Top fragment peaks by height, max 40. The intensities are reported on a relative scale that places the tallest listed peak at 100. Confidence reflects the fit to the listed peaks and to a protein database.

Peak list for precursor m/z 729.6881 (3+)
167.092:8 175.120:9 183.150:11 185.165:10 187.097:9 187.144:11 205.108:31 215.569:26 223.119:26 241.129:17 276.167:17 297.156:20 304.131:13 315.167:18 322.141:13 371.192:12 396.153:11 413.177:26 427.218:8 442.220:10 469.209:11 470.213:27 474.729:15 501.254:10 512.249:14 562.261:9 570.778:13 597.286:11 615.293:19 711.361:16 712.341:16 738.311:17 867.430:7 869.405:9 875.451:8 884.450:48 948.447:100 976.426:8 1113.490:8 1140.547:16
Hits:
#1 LNHSYIPSNNVPLSEM[Oxidation]NNK [0.60]
#2 another sequence or form [0.40]
Observed mass: 2186.042 Da
Assignments:
948.447,y8+
884.450,y8-CH4SO+
413.177,internal PSNN
615.293,b5+
738.311,y6+
1140.547,b10+
474.729,y8++
512.249,internal PSNNV
570.778,b10++
597.286,b5-H2O+
562.261,b10-NH3++
427.218,internal PLSE

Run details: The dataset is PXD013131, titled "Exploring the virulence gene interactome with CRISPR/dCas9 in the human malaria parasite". In terms of species, the sample is from Plasmodium falciparum 3D7. Conditions of this sample: strain: 3D7. Digestion was done with trypsin. Acquisition: HCD on Q Exactive HF-X.